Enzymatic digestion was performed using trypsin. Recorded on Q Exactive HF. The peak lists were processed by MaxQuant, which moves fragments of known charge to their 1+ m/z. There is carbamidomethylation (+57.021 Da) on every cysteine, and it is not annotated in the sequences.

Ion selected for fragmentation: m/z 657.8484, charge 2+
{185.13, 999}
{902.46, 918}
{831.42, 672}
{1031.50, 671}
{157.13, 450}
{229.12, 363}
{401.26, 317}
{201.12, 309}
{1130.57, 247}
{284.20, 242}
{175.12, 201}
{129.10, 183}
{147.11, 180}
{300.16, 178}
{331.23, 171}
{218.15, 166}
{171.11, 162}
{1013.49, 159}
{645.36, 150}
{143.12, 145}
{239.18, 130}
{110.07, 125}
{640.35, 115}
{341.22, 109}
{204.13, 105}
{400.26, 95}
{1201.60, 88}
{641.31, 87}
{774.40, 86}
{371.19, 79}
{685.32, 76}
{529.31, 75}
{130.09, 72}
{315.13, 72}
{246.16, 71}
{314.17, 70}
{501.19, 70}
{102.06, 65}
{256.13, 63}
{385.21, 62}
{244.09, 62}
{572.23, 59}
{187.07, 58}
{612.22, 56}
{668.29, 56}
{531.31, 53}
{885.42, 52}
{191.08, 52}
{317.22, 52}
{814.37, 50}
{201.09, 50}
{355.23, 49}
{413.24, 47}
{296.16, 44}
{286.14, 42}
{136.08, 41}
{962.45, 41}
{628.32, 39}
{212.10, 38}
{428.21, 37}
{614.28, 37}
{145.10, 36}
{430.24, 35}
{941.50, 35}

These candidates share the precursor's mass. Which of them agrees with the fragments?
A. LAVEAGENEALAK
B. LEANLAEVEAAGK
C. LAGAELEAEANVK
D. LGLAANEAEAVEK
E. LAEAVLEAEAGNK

A fits best. b and y ions matched to peaks: 14 for A, 6 for B, 4 for C, 6 for D and 7 for E.

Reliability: near certain, 99%
Ion assignments: E immonium at 102.06 | y1-H2O at 129.10 | y1-NH3 at 130.09 | AV-CO internal at 143.12 | y1 at 147.11 | a2 at 157.13 | AV internal at 171.11 | b2 at 185.13 | GE internal at 187.07 | EA internal at 201.09 | y2-NH3 at 201.12 | y2 at 218.15 | VE internal at 229.12 | EN internal at 244.09 | b3 at 284.20 | EAL-H2O internal at 296.16 | AVE internal at 300.16 | EAL internal at 314.17 | NEA internal at 315.13 | y3 at 331.23 | AVEA internal at 371.19 | EALA internal at 385.21 | b4 at 413.24 | y5 at 531.31 | y6-NH3 at 628.32 | y6 at 645.36 | y7 at 774.40 | y8 at 831.42 | y9 at 902.46 | y10-H2O at 1013.49 | y10 at 1031.50 | y11 at 1130.57 | y12 at 1201.60